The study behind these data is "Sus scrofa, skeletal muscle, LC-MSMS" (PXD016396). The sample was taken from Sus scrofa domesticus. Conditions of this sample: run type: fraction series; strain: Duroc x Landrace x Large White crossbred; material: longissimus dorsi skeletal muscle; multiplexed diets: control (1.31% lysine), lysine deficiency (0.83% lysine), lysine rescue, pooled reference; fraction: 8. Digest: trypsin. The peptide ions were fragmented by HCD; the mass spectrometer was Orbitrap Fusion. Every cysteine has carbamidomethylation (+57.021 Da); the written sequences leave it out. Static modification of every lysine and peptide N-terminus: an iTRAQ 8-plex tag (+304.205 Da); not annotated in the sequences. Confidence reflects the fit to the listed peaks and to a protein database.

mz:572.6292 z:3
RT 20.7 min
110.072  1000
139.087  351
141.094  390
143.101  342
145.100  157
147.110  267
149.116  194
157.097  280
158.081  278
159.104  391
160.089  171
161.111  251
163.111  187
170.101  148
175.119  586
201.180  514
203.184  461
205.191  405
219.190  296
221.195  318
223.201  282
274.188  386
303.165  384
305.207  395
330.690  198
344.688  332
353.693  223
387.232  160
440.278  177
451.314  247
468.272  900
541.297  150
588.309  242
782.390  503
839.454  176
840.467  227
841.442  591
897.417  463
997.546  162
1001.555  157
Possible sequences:
  YHTIN[+0.9840]GHNAEVR [very strong]
Modifications: deamidation on N5
Molecular formula: C67[13C]7H114N23[15N]O23
Calculated monoisotopic mass: 1714.8694 Da
Error: -2.1 ppm
Share of listed intensity explained: 39%
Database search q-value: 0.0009
Stretches of unproven order: G6-H7, N8-E10
Assignments:
110.072  1000 immonium H
139.087  351 unassigned
141.094  390 unassigned
143.101  342 unassigned
145.100  157 unassigned
147.110  267 unassigned
149.116  194 unassigned
157.097  280 unassigned
158.081  278 unassigned
159.104  391 unassigned
160.089  171 unassigned
161.111  251 unassigned
163.111  187 unassigned
170.101  148 unassigned
175.119  586 y1
201.180  514 unassigned
203.184  461 unassigned
205.191  405 unassigned
219.190  296 unassigned
221.195  318 unassigned
223.201  282 unassigned
274.188  386 y2
303.165  384 b2(2+)
305.207  395 unassigned
330.690  198 unassigned
344.688  332 b3-H2O(2+)
353.693  223 b3(2+)
387.232  160 unassigned
440.278  177 a1
451.314  247 unassigned
468.272  900 b1
541.297  150 unassigned
588.309  242 y5
782.390  503 y7
839.454  176 unassigned
840.467  227 unassigned
841.442  591 unassigned
897.417  463 y8
997.546  162 unassigned
1001.555  157 unassigned